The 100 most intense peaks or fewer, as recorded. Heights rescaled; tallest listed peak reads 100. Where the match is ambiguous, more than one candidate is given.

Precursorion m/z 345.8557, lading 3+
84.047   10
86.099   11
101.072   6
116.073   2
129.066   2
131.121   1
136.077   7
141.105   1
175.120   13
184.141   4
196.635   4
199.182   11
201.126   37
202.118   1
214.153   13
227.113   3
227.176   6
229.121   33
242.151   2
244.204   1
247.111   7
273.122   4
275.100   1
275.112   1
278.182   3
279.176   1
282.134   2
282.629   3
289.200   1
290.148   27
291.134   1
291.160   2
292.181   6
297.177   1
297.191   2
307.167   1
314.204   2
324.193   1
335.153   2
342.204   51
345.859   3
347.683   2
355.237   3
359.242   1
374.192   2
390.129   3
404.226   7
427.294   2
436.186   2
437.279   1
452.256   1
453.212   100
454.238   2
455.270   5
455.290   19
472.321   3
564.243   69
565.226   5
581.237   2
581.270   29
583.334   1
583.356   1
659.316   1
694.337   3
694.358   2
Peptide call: DILIQYDR (0.99)
Modifications: none
Precursor error: +5.4 ppm
Bonds covered: 6 of 7
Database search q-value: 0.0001
Species: Homo sapiens
Neutral mass: 1034.545 Da
Peaks accounted for:
m/z 453.212: y3
m/z 564.243: y4-NH3
m/z 342.204: b3
m/z 201.126: a2
m/z 229.121: b2
m/z 581.270: y4
m/z 290.148: y2
m/z 455.290: b4
m/z 175.120: y1
m/z 86.099: immonium L/I
m/z 199.182: internal IL-CO
m/z 84.047: immonium Q-NH3
m/z 404.226: y6²⁺
m/z 136.077: immonium Y
m/z 227.176: internal IL
m/z 101.072: immonium Q
m/z 273.122: y2-NH3
m/z 355.237: internal LIQ
m/z 282.629: y4-NH3²⁺
m/z 345.859: prec³⁺
m/z 227.113: y3²⁺
m/z 436.186: y3-NH3
m/z 694.358: y5
m/z 282.134: y4-H2O²⁺
m/z 427.294: a4
m/z 314.204: a3
m/z 242.151: internal IQ
m/z 347.683: y5²⁺
m/z 437.279: b4-H2O
m/z 324.193: b3-H2O
m/z 583.356: b5
m/z 452.256: y7-NH3²⁺
m/z 291.134: y4²⁺

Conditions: The sample was sourced from Homo sapiens. Enzymatic digestion was performed using trypsin. The instrument used was TripleTOF 5600.